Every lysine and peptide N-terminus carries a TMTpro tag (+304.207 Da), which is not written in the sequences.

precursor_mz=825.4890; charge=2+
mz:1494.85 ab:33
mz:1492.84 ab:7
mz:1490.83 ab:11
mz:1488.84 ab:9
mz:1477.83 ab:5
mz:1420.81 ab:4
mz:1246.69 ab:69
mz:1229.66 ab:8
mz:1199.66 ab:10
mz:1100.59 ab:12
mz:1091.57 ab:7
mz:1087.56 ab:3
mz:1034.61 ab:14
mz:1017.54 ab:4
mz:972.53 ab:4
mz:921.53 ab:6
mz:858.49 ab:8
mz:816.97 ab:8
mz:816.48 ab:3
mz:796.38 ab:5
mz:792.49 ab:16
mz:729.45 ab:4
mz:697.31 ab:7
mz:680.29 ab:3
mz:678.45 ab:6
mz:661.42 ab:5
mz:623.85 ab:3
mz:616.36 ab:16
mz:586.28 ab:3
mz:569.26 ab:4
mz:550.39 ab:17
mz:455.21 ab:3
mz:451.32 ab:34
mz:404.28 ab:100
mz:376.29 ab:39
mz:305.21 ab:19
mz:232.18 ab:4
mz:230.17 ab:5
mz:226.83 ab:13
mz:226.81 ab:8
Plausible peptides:
* VPDLENQVK - 0.99
Molecular formula: C61[13C]14H126N14[15N]4O22 | Monoisotopic mass: 1648.9645 Da | Cleavages seen: 7 of 8 | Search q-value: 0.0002 | Neutral mass: 1648.963 Da | Order taken from the database: P2-D3
Ion assignments:
305.21 intact tag
376.29 a(1)
404.28 b(1)
451.32 y(1)
455.21 int(PDLE)
550.39 y(2)
569.26 int(PDLEN)
616.36 b(3)
623.85 y(8)++
661.42 y(3)-NH3
678.45 y(3)
697.31 int(PDLENQ)
729.45 b(4)
792.49 y(4)
816.48 precursor-H2O++
816.97 precursor-NH3++
858.49 b(5)
921.53 y(5)
972.53 b(6)
1034.61 y(6)
1100.59 b(7)
1199.66 b(8)
1229.66 y(8)-NH3
1246.69 y(8)

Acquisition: The proteins had been digested by trypsin. The instrument in this experiment was Orbitrap Fusion Lumos.